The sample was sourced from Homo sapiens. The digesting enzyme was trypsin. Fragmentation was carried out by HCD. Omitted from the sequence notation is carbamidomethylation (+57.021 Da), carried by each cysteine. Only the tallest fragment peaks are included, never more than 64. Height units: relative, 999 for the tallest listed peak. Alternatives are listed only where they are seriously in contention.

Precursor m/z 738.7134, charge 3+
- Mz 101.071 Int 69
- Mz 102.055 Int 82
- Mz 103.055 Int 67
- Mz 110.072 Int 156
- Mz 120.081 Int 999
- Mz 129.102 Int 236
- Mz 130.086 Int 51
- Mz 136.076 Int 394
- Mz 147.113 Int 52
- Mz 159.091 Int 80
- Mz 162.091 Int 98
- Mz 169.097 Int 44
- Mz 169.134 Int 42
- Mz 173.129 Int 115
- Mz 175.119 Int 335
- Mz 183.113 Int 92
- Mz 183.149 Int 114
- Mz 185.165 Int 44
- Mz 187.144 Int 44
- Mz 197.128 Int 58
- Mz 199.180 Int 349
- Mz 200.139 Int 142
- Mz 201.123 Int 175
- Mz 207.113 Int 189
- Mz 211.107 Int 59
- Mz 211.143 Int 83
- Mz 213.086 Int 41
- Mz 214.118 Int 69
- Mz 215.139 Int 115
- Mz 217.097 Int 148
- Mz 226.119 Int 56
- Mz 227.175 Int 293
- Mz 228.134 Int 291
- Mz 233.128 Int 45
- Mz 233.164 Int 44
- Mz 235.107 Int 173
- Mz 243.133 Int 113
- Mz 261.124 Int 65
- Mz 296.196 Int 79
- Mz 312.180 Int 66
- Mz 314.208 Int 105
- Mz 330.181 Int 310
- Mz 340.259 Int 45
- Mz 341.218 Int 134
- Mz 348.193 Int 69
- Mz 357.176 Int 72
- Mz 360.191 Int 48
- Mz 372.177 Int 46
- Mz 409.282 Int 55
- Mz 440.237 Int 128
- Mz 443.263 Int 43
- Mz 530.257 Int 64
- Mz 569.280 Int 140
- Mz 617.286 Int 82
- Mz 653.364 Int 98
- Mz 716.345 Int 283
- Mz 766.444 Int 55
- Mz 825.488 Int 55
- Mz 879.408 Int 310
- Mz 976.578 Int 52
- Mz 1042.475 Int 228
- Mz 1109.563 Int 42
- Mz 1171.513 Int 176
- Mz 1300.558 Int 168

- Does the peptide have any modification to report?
  No.

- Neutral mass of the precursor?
  2213.118 Da, which is the difference m/z − 1.00728 multiplied by 3.

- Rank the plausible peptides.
  FSLLLLNLEEYYFEQHR, probability 0.99

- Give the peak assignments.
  [(101.071, "Imm-Q"), (102.055, "Imm-E"), (110.072, "Imm-H"), (120.081, "Imm-F"), (136.076, "Imm-Y"), (173.129, "internal SL-CO"), (175.119, "y1+"), (183.113, "internal SL-H2O"), (199.180, "internal LL-CO"), (200.139, "internal LN-CO"), (201.123, "internal SL"), (207.113, "a2+"), (215.139, "internal LE-CO"), (217.097, "b2-H2O+"), (227.175, "internal LL"), (228.134, "internal LN"), (235.107, "b2+"), (243.133, "internal LE"), (296.196, "internal SLL-H2O"), (312.180, "y2+"), (314.208, "internal SLL"), (330.181, "b3-H2O+"), (340.259, "internal LLL"), (341.218, "internal LLN"), (348.193, "b3+"), (357.176, "internal NLE"), (372.177, "internal LEE"), (440.237, "y3+"), (443.263, "b4-H2O+"), (569.280, "y4+"), (716.345, "y5+"), (879.408, "y6+"), (1042.475, "y7+"), (1171.513, "y8+"), (1300.558, "y9+")]